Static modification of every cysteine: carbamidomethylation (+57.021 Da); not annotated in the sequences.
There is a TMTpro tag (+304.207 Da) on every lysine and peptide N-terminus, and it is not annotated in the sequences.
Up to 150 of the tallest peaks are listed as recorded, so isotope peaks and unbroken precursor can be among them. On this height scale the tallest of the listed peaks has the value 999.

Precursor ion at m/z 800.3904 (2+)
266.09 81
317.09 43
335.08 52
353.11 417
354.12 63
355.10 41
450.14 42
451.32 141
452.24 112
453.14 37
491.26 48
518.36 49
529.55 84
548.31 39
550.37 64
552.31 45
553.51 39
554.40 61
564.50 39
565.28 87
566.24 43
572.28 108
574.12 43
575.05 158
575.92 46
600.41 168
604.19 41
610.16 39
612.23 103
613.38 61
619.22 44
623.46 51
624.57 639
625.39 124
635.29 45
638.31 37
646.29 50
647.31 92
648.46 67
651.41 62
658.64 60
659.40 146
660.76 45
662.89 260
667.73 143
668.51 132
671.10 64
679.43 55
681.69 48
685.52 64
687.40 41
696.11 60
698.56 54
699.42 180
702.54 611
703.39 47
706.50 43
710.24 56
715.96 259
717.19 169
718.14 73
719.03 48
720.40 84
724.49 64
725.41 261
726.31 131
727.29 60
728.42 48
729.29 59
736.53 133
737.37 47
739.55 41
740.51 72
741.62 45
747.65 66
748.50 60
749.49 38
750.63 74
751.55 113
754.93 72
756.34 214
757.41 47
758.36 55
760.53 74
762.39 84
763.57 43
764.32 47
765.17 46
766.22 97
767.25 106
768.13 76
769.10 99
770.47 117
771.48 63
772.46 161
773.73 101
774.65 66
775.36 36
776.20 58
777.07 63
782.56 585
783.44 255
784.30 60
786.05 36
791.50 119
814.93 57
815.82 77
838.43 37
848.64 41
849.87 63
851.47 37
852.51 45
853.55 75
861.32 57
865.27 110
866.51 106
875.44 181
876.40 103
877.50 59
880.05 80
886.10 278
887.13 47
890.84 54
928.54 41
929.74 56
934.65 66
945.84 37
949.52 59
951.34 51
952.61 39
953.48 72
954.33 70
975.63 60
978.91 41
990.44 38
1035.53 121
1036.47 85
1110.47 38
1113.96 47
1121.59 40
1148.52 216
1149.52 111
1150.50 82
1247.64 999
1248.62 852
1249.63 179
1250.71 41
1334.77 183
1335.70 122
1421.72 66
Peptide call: QDVDLCLVSSC
Confidence in the match: 99%
Mods: only the fixed ones
Formula: C59[13C]7H111N15[15N]2O24S2
Mass error: +3.6 ppm
Matched intensity: 29%
Backbone bonds with an ion: 9 of 10
Protein: Microtubule-associated protein 1B (MAP1B, P46821)
Location: 2078-2088
Taxon: Homo sapiens
Precursor neutral mass: 1598.766 Da
Termini: one end was not made by the enzyme
Ions assigned:
y2 +SC	266.09
y3 +S	353.11
y5 +LV	565.28
y6 +C	725.41
y7 +L	838.43
y8 +D	953.48
b2 +QD	548.31
b3 +V	647.31
b4 +D	762.39
b5 +L	875.44
b6 +C	1035.53
b7 +L	1148.52
b8 +V	1247.64
b9 +S	1334.77
b10 +S	1421.72
y3-H2O	335.08
precursor-H2O²⁺	791.50
y3 isotope	354.12
y5 isotope	566.24
y6 isotope	726.31
b4 isotope	763.57
b5 isotope	876.40
b6 isotope	1036.47
b8 isotope	1248.62
b9 isotope	1335.70

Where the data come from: The sample analysed here came from Homo sapiens. Recorded for this sample: material: retina (macular punch inferior to fovea); mixed in multiplex: post-mortem interval 12 h and 18 h, 7 donors; fraction: high pH fraction 20% acetonitrile. For digestion, trypsin was used. These are CID spectra acquired on Orbitrap Eclipse. Fragment tolerance: 0.5 m/z.